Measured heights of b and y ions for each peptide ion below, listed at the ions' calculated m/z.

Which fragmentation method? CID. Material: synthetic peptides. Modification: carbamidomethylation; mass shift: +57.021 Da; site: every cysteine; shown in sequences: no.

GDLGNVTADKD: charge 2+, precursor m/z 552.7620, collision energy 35
466.738(1000) y9^2
819.384(810) y8
486.243(600) b10^2
448.204(510) y4
377.167(430) y3
648.320(380) y6
843.384(360) b9
762.363(350) y7
262.140(300) y2
457.204(220) b5
657.320(190) b7
971.479(190) b10
728.357(180) b8
286.140(110) b3
932.468(110) y9
343.161(90) b4
524.251(70) y10^2
556.273(60) b6
324.664(40) y6^2
173.056(20) b2
381.685(20) y7^2
410.196(20) y8^2

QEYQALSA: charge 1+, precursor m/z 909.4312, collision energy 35
733.352(1000) b6
820.384(690) b7
620.267(160) b5
549.230(70) b4
421.172(60) b3
652.330(60) y6
489.267(50) y5
781.373(20) y7

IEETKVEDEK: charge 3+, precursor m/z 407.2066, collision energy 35
489.243(1000) y8^2
473.224(860) b4
553.764(780) y9^2
276.155(600) y2
243.134(450) b2
424.722(180) y7^2
537.253(110) b9^2
310.150(60) y5^2
372.177(60) b3
520.225(60) y4
147.113(50) y1
619.293(50) y5
350.697(40) b6^2
391.182(40) y3
374.198(30) y6^2
301.163(20) b5^2
601.319(20) b5